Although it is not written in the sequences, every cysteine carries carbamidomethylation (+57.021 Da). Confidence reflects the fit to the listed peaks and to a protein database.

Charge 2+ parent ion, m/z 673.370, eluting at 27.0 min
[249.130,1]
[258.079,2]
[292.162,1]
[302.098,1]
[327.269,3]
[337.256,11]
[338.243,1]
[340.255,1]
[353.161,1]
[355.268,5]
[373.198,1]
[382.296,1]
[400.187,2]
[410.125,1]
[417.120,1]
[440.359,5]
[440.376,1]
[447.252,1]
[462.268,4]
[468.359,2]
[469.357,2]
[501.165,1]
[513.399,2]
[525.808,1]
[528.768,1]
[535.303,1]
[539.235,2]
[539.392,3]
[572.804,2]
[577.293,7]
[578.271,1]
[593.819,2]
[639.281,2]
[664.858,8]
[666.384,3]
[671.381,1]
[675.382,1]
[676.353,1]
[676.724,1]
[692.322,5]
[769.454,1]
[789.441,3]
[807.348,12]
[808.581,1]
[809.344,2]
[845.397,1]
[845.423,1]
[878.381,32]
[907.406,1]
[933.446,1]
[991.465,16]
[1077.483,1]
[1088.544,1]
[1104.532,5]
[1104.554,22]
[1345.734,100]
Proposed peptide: KILIADDDSSIR
ID confidence: almost certain
PTMs: none | Formula: C57H100N16O21 | Monoisotopic mass: 1344.7249 Da | Protein's organism: Caulobacter vibrioides | Observed mass: 1344.725 Da | Residues whose order the peaks leave open: K1-I2, S9-R12
Fragment assignments:
[249.130,1] <?>
[258.079,2] <?>
[292.162,1] <?>
[302.098,1] <internal-ADD>
[327.269,3] <?>
[337.256,11] <b3-H2O>
[338.243,1] <b3-NH3>
[340.255,1] <?>
[353.161,1] <?>
[355.268,5] <b3>
[373.198,1] <?>
[382.296,1] <?>
[400.187,2] <?>
[410.125,1] <?>
[417.120,1] <?>
[440.359,5] <a4>
[440.376,1] <?>
[447.252,1] <?>
[462.268,4] <y4>
[468.359,2] <b4>
[469.357,2] <?>
[501.165,1] <?>
[513.399,2] <?>
[525.808,1] <?>
[528.768,1] <?>
[535.303,1] <?>
[539.235,2] <?>
[539.392,3] <b5>
[572.804,2] <?>
[577.293,7] <y5>
[578.271,1] <?>
[593.819,2] <?>
[639.281,2] <?>
[664.858,8] <precursor-NH3++>
[666.384,3] <?>
[671.381,1] <?>
[675.382,1] <?>
[676.353,1] <?>
[676.724,1] <?>
[692.322,5] <y6>
[769.454,1] <b7>
[789.441,3] <?>
[807.348,12] <y7>
[808.581,1] <?>
[809.344,2] <?>
[845.397,1] <?>
[845.423,1] <?>
[878.381,32] <y8>
[907.406,1] <?>
[933.446,1] <?>
[991.465,16] <y9>
[1077.483,1] <?>
[1088.544,1] <?>
[1104.532,5] <?>
[1104.554,22] <y10>
[1345.734,100] <precursor>

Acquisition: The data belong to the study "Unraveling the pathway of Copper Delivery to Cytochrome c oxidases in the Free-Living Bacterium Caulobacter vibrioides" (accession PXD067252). Organism: Caulobacter vibrioides NA1000. Sample conditions: strain: NA1000; material: whole cells. Enzymatic digestion was performed using trypsin. Which instrument? timsTOF Pro.